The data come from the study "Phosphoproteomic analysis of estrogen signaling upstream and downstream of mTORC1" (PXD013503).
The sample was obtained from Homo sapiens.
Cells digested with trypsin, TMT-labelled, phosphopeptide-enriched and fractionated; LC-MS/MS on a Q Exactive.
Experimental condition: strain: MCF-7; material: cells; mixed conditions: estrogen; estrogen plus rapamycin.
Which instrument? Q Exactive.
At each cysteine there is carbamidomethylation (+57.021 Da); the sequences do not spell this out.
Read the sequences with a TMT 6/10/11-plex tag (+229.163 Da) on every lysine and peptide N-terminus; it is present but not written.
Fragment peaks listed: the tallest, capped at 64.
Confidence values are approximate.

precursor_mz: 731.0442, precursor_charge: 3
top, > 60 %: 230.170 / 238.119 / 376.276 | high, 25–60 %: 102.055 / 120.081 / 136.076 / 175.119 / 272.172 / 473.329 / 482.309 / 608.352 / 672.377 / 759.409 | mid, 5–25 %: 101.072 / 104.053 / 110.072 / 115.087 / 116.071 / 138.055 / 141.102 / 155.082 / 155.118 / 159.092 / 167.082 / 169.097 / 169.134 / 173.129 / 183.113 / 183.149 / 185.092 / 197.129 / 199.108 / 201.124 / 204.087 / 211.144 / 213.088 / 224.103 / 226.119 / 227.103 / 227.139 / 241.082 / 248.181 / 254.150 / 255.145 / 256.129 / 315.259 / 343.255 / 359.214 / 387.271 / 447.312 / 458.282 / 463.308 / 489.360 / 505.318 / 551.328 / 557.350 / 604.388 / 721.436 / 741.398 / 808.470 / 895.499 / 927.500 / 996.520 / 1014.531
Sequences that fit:
- DLVDSPASLASSLGS(ph)PLPR 0.99
Elemental formula: C89[13C]4H157N23[15N]O34P; Precursor mass error: -1.3 ppm; Share of listed intensity explained: 44%; Bond coverage: 9 of 18; Protein: Transducin-like enhancer protein 2 (TLE2, Q04725); Protein positions: 267-285; Organism: Homo sapiens; Observed mass: 2190.111 Da; Order not shown by the fragments: D1-L2, P6-A7, L9-S15, P16-L17
Identified fragments: y_1 at 175.119; whole tag at 230.170; internal-SPA-H2O at 238.119; y_2-NH3 at 255.145; internal-SPA at 256.129; y_2 at 272.172; b_2 at 458.282; y_4 at 482.309; y_5-H3PO4 at 551.328; b_3 at 557.350; y_6-H3PO4 at 608.352; b_4 at 672.377; y_7-H3PO4 at 721.436; b_5-H2O at 741.398; b_5 at 759.409; y_8-H3PO4 at 808.470; y_9-H3PO4 at 895.499; b_7 at 927.500; b_8-H2O at 996.520; b_8 at 1014.531